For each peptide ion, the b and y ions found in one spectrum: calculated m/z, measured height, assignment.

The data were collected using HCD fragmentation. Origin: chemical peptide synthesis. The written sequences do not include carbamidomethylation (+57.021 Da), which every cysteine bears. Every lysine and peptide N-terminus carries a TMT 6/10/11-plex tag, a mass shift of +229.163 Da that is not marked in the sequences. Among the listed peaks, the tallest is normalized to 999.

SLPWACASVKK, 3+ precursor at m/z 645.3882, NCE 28
317.202 [193] b1
367.270 [64] y2++
376.276 [193] y1
416.805 [64] y3++
430.286 [644] b2
460.321 [193] y4++
495.839 [129] y5++
575.855 [161] y6++
611.373 [129] y7++
704.413 [64] y8++
713.418 [64] b4
733.534 [97] y2
752.939 [999] y9++
779.944 [129] b10++
784.456 [97] b5
809.481 [161] y10++
832.602 [64] y3
919.634 [32] y4

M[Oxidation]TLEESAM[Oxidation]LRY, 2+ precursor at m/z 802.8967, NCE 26
712.360 [999] b10++
756.371 [500] y6
849.423 [500] b5
1127.540 [500] y9
1228.588 [500] y10

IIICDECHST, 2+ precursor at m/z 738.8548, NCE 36
343.254 [450] b1
344.156 [200] y3
456.338 [649] b2
504.187 [70] y4
569.422 [619] b3
633.230 [30] y5
635.810 [80] b8++
679.326 [130] b9++
729.453 [250] b4
748.257 [20] y6
844.480 [999] b5
908.287 [40] y7
973.523 [819] b6
1021.371 [30] y8
1133.553 [599] b7

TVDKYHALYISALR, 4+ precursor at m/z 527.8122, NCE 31
175.119 [110] y1
288.203 [20] y2
359.240 [60] y3
401.569 [769] b6+++
425.248 [869] b7+++
446.272 [440] y4
451.789 [170] b4++
462.943 [370] b8+++
517.297 [180] b9+++
521.978 [50] y11+++
533.321 [999] b5++
545.313 [80] b3
554.992 [30] b10+++
559.356 [420] y5
584.003 [20] b11+++
593.344 [20] y13+++
601.850 [350] b6++
637.369 [250] b7++
645.377 [20] b13+++
693.911 [130] b8++
722.420 [679] y6
775.443 [70] b9++
835.504 [350] y7
906.541 [180] y8

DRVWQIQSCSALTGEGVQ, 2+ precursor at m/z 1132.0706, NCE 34
147.076 [350] y1
246.145 [70] y2
345.197 [220] b1
501.298 [60] b2
590.278 [90] y6
600.367 [80] b3
701.859 [200] b9++
745.375 [639] b10++
780.893 [999] b11++
786.446 [110] b4
837.435 [529] b12++
887.959 [320] b13++
914.505 [230] b5
916.470 [190] b14++
980.991 [440] b15++
1009.502 [629] b16++
1027.589 [180] b6
1059.036 [220] b17++
1155.647 [210] b7
1242.679 [130] b8
1489.742 [90] b10
1560.779 [100] b11
1673.863 [120] b12

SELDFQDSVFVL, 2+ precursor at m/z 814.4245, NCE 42
132.102 [10] y1
231.170 [50] y2
317.202 [40] b1
446.245 [180] b2
559.329 [150] b3
674.356 [999] b4
821.424 [290] b5
949.483 [80] b6
1064.510 [160] b7
1151.542 [100] b8
1250.610 [20] b9